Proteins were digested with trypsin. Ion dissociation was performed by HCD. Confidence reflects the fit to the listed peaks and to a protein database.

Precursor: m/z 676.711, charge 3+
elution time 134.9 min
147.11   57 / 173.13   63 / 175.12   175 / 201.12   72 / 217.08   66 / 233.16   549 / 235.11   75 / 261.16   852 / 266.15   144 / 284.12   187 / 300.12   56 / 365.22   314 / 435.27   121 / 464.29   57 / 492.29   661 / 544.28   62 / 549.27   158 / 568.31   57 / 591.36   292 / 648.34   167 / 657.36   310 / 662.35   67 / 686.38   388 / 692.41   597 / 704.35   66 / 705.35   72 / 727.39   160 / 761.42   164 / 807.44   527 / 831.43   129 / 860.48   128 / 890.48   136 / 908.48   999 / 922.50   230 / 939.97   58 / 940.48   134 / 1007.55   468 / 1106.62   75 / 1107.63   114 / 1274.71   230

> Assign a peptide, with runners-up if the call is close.
IFLPDAPPAVVTDTVGFIR
P(correct): 0.99
Close rivals: -

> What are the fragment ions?
int(VT-28) at 173.13, y1 at 175.12, int(VT) at 201.12, int(TD) at 217.08, a2 at 233.16, b2 at 261.16, int(APP) at 266.15, int(PDA) at 284.12, int(PPAV) at 365.22, y3 at 435.27, int(PPAVV) at 464.29, y4 at 492.29, int(PDAPPA) at 549.27, b5-18 at 568.31, y5 at 591.36, b6 at 657.36, y13^2+ at 686.38, y6 at 692.41, y7 at 807.44, y8-18 at 890.48, y8 at 908.48, b9 at 922.50, y9 at 1007.55, y10 at 1106.62, y12 at 1274.71